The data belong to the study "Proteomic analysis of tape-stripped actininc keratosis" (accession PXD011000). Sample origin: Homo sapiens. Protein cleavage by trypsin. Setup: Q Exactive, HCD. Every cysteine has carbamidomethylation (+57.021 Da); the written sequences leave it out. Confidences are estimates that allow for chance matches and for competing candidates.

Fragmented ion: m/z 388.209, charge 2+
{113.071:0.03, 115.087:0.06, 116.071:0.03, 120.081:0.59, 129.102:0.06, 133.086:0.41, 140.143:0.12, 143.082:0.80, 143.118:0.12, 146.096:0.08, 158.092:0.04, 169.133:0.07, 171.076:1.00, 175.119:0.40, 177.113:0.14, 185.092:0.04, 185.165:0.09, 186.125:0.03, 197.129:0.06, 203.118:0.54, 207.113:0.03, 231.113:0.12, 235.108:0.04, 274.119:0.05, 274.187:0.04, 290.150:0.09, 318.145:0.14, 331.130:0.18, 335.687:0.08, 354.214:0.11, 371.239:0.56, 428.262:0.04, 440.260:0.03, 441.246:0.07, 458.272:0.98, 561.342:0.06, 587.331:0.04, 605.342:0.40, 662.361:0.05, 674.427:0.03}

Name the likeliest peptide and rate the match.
{"[Delta:H(2)C(2)]-SGFSPVR": "85%", "another sequence or form": "15%"}

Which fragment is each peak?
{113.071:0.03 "?", 115.087:0.06 "?", 116.071:0.03 "?", 120.081:0.59 "immonium F", 129.102:0.06 "?", 133.086:0.41 "?", 140.143:0.12 "?", 143.082:0.80 "a2", 143.118:0.12 "?", 146.096:0.08 "?", 158.092:0.04 "y1-NH3", 169.133:0.07 "int(PV-CO)", 171.076:1.00 "b2", 175.119:0.40 "y1", 177.113:0.14 "?", 185.092:0.04 "int(SP)", 185.165:0.09 "?", 186.125:0.03 "?", 197.129:0.06 "int(PV)", 203.118:0.54 "?", 207.113:0.03 "int(FS-CO)", 231.113:0.12 "?", 235.108:0.04 "int(FS)", 274.119:0.05 "?", 274.187:0.04 "y2", 290.150:0.09 "a3", 318.145:0.14 "b3", 331.130:0.18 "?", 335.687:0.08 "?", 354.214:0.11 "y3-NH3", 371.239:0.56 "y3", 428.262:0.04 "?", 440.260:0.03 "y4-H2O", 441.246:0.07 "y4-NH3", 458.272:0.98 "y4", 561.342:0.06 "?", 587.331:0.04 "y5-H2O", 605.342:0.40 "y5", 662.361:0.05 "y6", 674.427:0.03 "?"}

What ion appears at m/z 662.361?
m/z 662.361 represents y6, namely the last 6 residues (GFSPVR), charge 1+.

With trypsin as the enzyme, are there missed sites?
Zero.

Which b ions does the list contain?
b2 and b3.

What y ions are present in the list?
y1, y2, y3, y4, y5 and y6.